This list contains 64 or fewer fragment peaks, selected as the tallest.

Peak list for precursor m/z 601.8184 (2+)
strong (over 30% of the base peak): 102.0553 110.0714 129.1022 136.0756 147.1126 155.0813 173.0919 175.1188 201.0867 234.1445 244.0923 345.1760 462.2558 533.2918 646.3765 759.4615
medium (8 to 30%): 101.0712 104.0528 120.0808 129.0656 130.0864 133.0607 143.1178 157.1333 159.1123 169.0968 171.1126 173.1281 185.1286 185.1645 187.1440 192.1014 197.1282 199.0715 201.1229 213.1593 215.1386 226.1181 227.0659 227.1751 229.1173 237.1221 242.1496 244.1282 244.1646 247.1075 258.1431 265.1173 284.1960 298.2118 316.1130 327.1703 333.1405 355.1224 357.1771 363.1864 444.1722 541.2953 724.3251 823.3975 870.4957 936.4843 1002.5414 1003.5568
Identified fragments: 147.1126 y1 +K; 234.1445 y2 +S; 363.1864 y3 +E; 462.2558 y4 +V; 533.2918 y5 +A; 646.3765 y6 +L; 759.4615 y7 +L; 1002.5414 y9 +DQ; 201.0867 b2 +AE; 316.1130 b3 +D; 444.1722 b4 +Q; 129.1022 y1-18; 130.0864 y1-17; 345.1760 y3-18; 258.1431 y5-18^2; 870.4957 y8-17; 173.0919 a2; 284.1960 int. LAV; 298.2118 int. LLA; 357.1771 int. DQL; 101.0712 immonium Q; 102.0553 immonium E
Interpretation: AEDQLLAVESK
Chance of being right: 99%
Close rivals: none
Molecular formula: C51H87N13O20 | Calculated monoisotopic mass: 1201.6190 Da | Share of listed intensity explained: 53% | Cleavages seen: 9 of 10 | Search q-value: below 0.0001 | Source protein: Kinetochore protein NDC80 (Ndc80, Q9VYB1) | Taxon: Drosophila melanogaster | Measured neutral mass: 1201.622 Da | Residues the ladder does not order: A1-E2

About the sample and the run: The specimen is from Drosophila melanogaster. The peptides come from proteins digested with trypsin. Fragmentation was carried out by HCD, with Q Exactive as the instrument.